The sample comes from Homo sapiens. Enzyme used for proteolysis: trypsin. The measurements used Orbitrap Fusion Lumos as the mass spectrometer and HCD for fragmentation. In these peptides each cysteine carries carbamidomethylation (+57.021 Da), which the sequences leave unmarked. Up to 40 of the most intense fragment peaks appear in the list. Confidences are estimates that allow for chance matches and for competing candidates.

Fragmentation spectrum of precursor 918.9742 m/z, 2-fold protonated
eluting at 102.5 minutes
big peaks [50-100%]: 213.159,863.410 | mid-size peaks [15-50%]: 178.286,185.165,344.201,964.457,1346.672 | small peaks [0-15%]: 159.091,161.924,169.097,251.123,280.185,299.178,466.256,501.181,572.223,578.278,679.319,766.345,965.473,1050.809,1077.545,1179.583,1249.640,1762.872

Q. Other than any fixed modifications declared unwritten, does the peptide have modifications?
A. No, none to report.

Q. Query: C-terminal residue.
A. Lysine, i.e. K.

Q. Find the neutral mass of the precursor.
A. Result 1835.934 Da; calc: (m/z − 1.00728) × 2.

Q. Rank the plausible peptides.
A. VLMFPATLTPSTSSQEK 99%

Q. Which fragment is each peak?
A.
169.097 → internal PA
185.165 → a2
213.159 → b2
344.201 → b3
578.278 → y5
679.319 → y6
766.345 → y7
863.410 → y8
964.457 → y9
1077.545 → y10
1249.640 → y12
1346.672 → y13

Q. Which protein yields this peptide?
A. Aftiphilin (AFTPH, Q6ULP2), residues 917 to 933.

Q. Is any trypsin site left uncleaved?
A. None were missed.